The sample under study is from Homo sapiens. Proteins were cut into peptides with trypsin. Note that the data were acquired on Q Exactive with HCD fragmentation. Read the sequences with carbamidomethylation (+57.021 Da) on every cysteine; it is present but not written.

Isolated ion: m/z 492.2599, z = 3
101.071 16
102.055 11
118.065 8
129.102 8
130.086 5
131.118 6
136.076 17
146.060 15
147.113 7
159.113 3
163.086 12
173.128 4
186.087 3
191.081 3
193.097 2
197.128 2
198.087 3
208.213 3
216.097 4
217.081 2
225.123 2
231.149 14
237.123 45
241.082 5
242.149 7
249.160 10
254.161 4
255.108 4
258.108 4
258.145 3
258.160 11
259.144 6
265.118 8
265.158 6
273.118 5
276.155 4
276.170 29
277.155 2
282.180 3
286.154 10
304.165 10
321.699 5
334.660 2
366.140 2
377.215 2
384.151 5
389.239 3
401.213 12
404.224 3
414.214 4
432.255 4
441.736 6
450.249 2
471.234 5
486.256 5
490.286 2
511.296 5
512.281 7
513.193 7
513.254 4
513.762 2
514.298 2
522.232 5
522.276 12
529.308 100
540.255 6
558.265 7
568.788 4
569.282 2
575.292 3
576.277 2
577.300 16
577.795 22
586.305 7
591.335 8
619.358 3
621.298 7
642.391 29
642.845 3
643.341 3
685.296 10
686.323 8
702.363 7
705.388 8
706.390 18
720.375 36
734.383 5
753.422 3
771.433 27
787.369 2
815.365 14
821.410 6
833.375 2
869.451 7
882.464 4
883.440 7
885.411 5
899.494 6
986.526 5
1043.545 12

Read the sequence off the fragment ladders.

The precursor is at m/z 492.2599, its charge is 3+, and its neutral mass is 1473.758 Da.

y ions in order from the C-terminus, measured from water plus a proton (19.018):
y1 147.113: +128.095 = K
y2 276.155: +129.042 = E
y3 432.255: +156.100 = R
y4 529.308: +97.053 = P
y5 642.391: +113.083 = L/I
y6 771.433: +129.042 = E
y7 899.494: +128.061 = Q
y8 986.526: +87.032 = S
y9 1043.545: +57.019 = G
MH+ - last y ion: 431.22 = an unassigned stretch

The b ladder begins at 1.007 (a proton) and is read from the N-terminus:
b2 304.165: +303.158 = a gap, perhaps F + R
b 576.277: +272.112 = an unassigned stretch
b 833.375: +257.098 = a gap, perhaps A + W, or C(+57.02) + P, or E + Q

Joining the ladders at b 304.165 and y 1043.545: 128.06 = Q

From these steps alone: [303.158]QGSQELPREK. L is written for L/I.

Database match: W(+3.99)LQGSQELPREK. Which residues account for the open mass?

303.158: W(+3.99)L, 303.158 by calculation
The peptide's calculated mass is 1473.758 Da.

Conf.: very likely, 90%
Fragment matches: 147.113 (y1), 276.155 (y2), 432.255 (y3), 529.308 (y4), 265.158 (y4^2+), 642.391 (y5), 321.699 (y5^2+), 771.433 (y6), 899.494 (y7), 450.249 (y7^2+), 986.526 (y8), 1043.545 (y9), 522.276 (y9^2+), 586.305 (y10^2+), 642.845 (y11^2+), 304.165 (b2), 576.277 (b5), 833.375 (b7), 129.102 (y1-H2O), 130.086 (y1-NH3), 258.145 (y2-H2O), 511.296 (y4-H2O), 512.281 (y4-NH3), 753.422 (y6-H2O), 377.215 (y6-H2O^2+), 882.464 (y7-NH3), 441.736 (y7-NH3^2+), 513.762 (y9-NH3^2+), 577.300 (y10-H2O^2+), 577.795 (y10-NH3^2+), 286.154 (b2-H2O), 414.214 (b3-H2O), 471.234 (b4-H2O), 558.265 (b5-H2O), 686.323 (b6-H2O), 815.365 (b7-H2O), 163.086 (a1), 276.170 (a2), 404.224 (a3), 486.256 (p-H2O^3+), 186.087 (int(QG)), 198.087 (int(SQ-H2O)), 216.097 (int(SQ)), 242.149 (int(LQ)), 254.161 (int(PR)), 255.108 (int(QGS-H2O)), 258.108 (int(QE)), 273.118 (int(QGS)), 101.071 (imm(Q)), 102.055 (imm(E))